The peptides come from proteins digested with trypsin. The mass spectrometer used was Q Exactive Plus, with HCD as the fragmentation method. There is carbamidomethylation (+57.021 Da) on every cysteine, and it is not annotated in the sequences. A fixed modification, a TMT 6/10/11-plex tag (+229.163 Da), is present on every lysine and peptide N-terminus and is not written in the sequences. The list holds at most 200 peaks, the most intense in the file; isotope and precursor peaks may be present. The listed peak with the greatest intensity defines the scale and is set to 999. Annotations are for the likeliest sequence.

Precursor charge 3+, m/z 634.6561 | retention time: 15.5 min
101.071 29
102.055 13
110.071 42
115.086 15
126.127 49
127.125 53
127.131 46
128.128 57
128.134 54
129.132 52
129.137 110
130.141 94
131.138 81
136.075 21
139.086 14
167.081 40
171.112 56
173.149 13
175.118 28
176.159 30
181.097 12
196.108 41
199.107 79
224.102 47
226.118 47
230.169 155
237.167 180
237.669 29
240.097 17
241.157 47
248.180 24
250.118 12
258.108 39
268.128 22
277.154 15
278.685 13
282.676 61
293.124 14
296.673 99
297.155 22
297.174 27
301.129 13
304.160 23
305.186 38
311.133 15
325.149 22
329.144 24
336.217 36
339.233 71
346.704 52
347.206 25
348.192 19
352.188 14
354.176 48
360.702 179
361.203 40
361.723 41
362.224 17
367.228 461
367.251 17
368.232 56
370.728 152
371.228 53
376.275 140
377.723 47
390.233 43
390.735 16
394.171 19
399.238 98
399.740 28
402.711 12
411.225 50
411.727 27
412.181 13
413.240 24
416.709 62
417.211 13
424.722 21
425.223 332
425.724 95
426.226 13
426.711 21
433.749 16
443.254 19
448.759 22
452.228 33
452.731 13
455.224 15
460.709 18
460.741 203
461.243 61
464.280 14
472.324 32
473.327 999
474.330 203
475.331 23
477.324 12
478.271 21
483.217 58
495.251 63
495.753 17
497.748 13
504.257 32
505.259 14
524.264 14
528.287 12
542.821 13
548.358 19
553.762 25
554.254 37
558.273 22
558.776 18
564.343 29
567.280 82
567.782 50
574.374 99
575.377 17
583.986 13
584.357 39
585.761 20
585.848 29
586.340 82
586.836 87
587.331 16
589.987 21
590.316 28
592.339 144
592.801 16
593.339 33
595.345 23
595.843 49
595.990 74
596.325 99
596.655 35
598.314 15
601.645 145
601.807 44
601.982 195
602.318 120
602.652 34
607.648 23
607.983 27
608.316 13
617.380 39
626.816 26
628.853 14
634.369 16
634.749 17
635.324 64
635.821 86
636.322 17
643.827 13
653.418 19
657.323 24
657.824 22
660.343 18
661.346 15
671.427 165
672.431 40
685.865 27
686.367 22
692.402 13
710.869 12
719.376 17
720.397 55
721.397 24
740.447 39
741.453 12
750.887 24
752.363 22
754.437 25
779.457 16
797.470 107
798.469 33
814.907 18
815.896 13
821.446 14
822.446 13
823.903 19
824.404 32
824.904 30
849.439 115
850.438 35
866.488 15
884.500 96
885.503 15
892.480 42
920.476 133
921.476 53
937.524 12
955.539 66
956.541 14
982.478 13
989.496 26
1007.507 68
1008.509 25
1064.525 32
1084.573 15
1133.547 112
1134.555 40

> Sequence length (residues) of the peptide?
13 residues long.

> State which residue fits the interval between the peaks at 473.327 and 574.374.
The residue mass of threonine (T) is 101.048, which matches the gap of 101.047.

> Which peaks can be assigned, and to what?
101.07 immonium Q, 102.06 immonium E, 110.07 immonium H, 126.13 reporter ion, 127.13 reporter ion, 127.13 reporter ion, 128.13 reporter ion, 128.13 reporter ion, 129.13 reporter ion, 129.14 reporter ion, 130.14 reporter ion, 131.14 reporter ion, 171.11 int. PT-CO, 181.10 int. PT-H2O, 199.11 int. PT, 226.12 int. PQ, 230.17 intact tag, 237.17 y2(2+), 237.67 y2(2+) 13C, 240.10 int. QE-H2O, 258.11 int. QE, 278.69 y3-H2O(2+), 296.67 b3(2+), 297.17 b3(2+) 13C, 311.13 int. QEA-H2O, 329.14 int. QEA, 336.22 y4(2+), 339.23 a1, 352.19 b4-NH3(2+), 354.18 int. PQQ, 360.70 b4(2+), 361.20 b4(2+) 13C, 367.23 b1, 368.23 b1 13C, 370.73 y5-H3PO4(2+), 371.23 y5-H3PO4(2+) 13C, 376.28 y1, 399.24 y6-H3PO4(2+), 399.74 y6-H3PO4(2+) 13C, 416.71 b5-NH3(2+), 417.21 b5-NH3(2+) 13C, 425.22 b5(2+), 425.72 b5(2+) 13C, 426.23 b5(2+) 13C2, 452.23 b6-NH3(2+), 452.73 b6-NH3(2+) 13C, 460.74 b6(2+), 461.24 b6(2+) 13C, 464.28 b2, 473.33 y2, 474.33 y2 13C, 475.33 y2 13C2, 478.27 y8-H3PO4(2+), 483.22 int. PQQE, 495.25 b7-H2O(2+), 495.75 b7-H2O(2+) 13C, 504.26 b7(2+), 554.25 int. PQQEA, 564.34 a3, 567.28 b9-H3PO4(2+), 567.78 b9-H3PO4(2+) 13C, 574.37 y3, 575.38 y3 13C, 592.34 b3, 593.34 b3 13C, 653.42 y4-H2O, 671.43 y4, 672.43 y4 13C, 692.40 a4, 719.38 y12-H3PO4(2+), 720.40 b4, 721.40 b4 13C, 740.45 y5-H3PO4, 741.45 y5-H3PO4 13C, 797.47 y6-H3PO4, 798.47 y6-H3PO4 13C, 821.45 a5, 822.45 a5 13C, 849.44 b5, 850.44 b5 13C, 884.50 y7-H3PO4, 885.50 y7-H3PO4 13C, 892.48 a6, 920.48 b6, 921.48 b6 13C, 955.54 y8-H3PO4, 956.54 y8-H3PO4 13C, 982.48 y7, 989.50 b7-H2O, 1007.51 b7, 1008.51 b7 13C, 1064.53 b8, 1084.57 y9-H3PO4, 1133.55 b9-H3PO4, 1134.56 b9-H3PO4 13C

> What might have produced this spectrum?
HPQQEASGS(ph)PTPK
Conf.: 99%
Could also be: nothing close

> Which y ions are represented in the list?
y1, y2, y3, y4 and y7.

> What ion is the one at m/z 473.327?
m/z 473.327, ion y2, the last 2 residues (PK), charge 1+.

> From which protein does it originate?
High mobility group protein HMG-I/HMG-Y (hmga1a, Q6NV11), residues 28 to 40.

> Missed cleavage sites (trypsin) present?
Zero.